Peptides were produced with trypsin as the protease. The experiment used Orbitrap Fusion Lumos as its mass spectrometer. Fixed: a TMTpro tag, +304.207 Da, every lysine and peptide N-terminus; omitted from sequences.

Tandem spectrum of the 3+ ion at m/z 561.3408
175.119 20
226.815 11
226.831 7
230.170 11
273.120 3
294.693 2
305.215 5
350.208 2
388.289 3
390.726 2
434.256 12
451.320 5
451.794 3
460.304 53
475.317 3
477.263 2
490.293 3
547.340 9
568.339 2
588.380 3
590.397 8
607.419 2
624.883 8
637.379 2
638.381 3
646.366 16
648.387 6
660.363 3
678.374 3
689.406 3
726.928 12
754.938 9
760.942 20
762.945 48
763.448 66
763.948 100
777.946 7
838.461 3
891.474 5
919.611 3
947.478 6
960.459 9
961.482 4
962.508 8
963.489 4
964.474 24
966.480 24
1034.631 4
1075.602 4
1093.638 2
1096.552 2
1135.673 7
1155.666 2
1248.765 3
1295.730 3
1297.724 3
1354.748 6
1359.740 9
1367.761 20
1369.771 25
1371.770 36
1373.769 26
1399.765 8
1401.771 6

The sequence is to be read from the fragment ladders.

The precursor is at m/z 561.3408, its charge is 3+, and its neutral mass is 1681.001 Da.

Stepping through the y ions from the C-terminus, beginning from water plus a proton (19.018):
y1 175.119: +156.101 = R
y2 607.419: +432.300 = K(+304.21)
y 1034.631: +427.212 = an unread stretch
y 1135.673: +101.042 = T
y 1248.765: +113.092 = L/I
MH+ - last y ion: 433.24 = E with the terminal +304.21

The b series is read from the N-terminus and starts from a proton (1.007):
b1 434.256: +433.249 = E with the terminal +304.21
b2 547.340: +113.084 = L/I
b3 648.387: +101.047 = T
b5 891.474: +243.087 = a gap (could be D + Q, or E + N, or G + W, in either order)
b6 962.508: +71.034 = A
b7 1075.602: +113.094 = L/I
Going from the last b ion to the whole peptide (MH+ minus water): 588.40 = a gap (could be K(+304.21) + R, in either order)

Sequence with mass gaps: ELT[243.087]ALKR. L stands for leucine or isoleucine, which have the same mass.

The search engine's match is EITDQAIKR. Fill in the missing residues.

- DQ: calculated 243.086, observed 243.087
Calculated mass 1681.002 Da; observed 1681.001 Da.

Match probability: 99%
Peak identities:
- y(5)²⁺, 460.304
- y(1), 175.119
- b(1), 434.256
- b(2), 547.340
- b(6), 962.508
- y(2)-NH3, 590.397
- y(8)²⁺, 624.883
- y(7), 1135.673
- b(3), 648.387
- b(5), 891.474
- intact tag, 305.215
- y(6), 1034.631
- b(7), 1075.602
- y(8), 1248.765
- y(5)-NH3²⁺, 451.794
- y(2), 607.419
- y(7)²⁺, 568.339